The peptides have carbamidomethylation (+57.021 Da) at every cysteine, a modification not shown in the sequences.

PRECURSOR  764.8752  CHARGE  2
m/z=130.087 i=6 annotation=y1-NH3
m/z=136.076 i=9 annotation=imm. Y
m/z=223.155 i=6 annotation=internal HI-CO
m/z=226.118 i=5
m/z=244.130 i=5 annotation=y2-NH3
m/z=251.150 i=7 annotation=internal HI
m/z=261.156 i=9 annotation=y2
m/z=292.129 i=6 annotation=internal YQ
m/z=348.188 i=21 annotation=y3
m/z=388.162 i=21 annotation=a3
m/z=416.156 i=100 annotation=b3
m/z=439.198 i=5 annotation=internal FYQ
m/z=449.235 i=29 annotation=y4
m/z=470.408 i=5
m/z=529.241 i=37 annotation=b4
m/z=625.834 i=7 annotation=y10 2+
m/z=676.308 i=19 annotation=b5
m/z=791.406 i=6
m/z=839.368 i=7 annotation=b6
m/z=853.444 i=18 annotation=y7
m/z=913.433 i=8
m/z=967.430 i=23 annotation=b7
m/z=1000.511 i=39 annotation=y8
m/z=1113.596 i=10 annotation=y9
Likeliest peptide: (fo)-SYHIFYQITSNK
Confidence in the match: fairly high
Competing matches: none
Modifications: formylation on the N-terminus; Elemental formula: C71H101N17O21; Explained intensity: 94%; Cleavages seen: 9 of 11; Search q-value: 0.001; Neutral mass: 1527.736 Da

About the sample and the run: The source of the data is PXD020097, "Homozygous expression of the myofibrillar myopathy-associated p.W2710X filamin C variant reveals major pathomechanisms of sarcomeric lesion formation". The sample material stems from Mus musculus. Sample details: material: soleus muscle fiber sarcoplasm, laser-microdissected; extract: tryptic digest. The proteins had been digested by trypsin. Spectra were acquired on Q Exactive.